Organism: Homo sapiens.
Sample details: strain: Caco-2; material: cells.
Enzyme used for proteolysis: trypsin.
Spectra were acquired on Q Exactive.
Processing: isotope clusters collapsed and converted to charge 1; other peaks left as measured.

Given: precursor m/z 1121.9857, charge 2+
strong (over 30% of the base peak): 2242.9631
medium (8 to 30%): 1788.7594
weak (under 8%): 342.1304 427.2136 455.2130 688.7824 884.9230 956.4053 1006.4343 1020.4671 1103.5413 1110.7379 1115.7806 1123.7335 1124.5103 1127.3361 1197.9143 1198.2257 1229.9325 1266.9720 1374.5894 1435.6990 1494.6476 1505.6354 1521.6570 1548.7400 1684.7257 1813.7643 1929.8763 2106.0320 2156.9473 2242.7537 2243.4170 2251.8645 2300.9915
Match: PDEIPPLEGDEDASRMEEVD, probability 60%
Neutral mass: 2241.957 Da
Interpreted peaks: [(342.1304, "b3"), (455.2130, "b4"), (1788.7594, "y16"), (2242.9631, "parent")]